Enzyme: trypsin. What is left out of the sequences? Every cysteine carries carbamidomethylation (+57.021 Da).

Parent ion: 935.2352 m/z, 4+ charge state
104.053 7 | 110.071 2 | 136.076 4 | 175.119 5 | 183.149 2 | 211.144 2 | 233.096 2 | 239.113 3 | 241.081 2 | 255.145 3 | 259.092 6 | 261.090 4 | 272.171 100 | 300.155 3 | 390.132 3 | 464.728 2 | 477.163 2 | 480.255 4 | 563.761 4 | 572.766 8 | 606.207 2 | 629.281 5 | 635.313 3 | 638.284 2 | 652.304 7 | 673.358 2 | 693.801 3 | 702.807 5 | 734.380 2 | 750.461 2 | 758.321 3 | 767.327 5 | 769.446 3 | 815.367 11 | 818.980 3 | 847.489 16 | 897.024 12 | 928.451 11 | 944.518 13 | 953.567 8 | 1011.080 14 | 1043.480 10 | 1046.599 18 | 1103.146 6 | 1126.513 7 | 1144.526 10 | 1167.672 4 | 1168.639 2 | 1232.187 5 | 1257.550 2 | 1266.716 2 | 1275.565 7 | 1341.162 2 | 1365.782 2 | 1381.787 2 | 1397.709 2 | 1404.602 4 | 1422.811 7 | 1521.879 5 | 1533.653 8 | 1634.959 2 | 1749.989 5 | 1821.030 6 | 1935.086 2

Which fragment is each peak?
175.119: y1 +R, 272.171: y2 +P, 635.313: y5 +FTD, 734.380: y6 +V, 944.518: y8 +PL, 1381.787: y12, 769.446: y13++ +R, 818.980: y14++ +V, 847.489: y15++ +G, 897.024: y16++ +V, 953.567: y17++ +L, 1011.080: y18++ +D, 1046.599: y19++ +A, 1103.146: y20++ +I, 1167.672: y21++ +E, 1232.187: y22++ +E, 239.113: b2 +HT, 480.255: b4 +IQ, 652.304: b6 +GD, 815.367: b7 +Y, 928.451: b8 +I, 464.728: b8++, 1043.480: b9 +D, 1144.526: b10 +T, 572.766: b10++, 1275.565: b11 +M, 638.284: b11++, 1404.602: b12 +E, 702.807: b12++, 1533.653: b13 +E, 767.327: b13++, 1341.162: b24++, 1397.709: b25++ +L, 255.145: y2-NH3, 1266.716: y11-H2O, 1126.513: b10-H2O, 563.761: b10-H2O++, 1257.550: b11-H2O, 629.281: b11-H2O++, 693.801: b12-H2O++, 758.321: b13-H2O++, 183.149: internal LP-CO, 211.144: internal LP, 233.096: internal TM, 241.081: internal EE-H2O, 259.092: internal EE, 261.090: internal ME, 300.155: internal IAD, 390.132: internal MEE, 477.163: internal DTME, 673.358: internal PLVFTD, 104.053: immonium M, 110.071: immonium H, 136.076: immonium Y

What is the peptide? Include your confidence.
HTIQGDYIDTMEEIADLVGVRPNILPLVFTDPR
Posterior probability: 99%
Other candidates: none found

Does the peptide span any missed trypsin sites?
Zero.

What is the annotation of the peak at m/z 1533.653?
The signal at m/z 1533.653 corresponds to b13, namely the first 13 residues (HTIQGDYIDTMEE), charge 1+.

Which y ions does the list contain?
y1, y2, y5, y6, y8, y12, y13, y14, y15, y16, y17, y18, y19, y20, y21 and y22.

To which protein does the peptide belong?
Flavin-containing monooxygenase 5 (Fmo5, P97872), residues 426 to 458.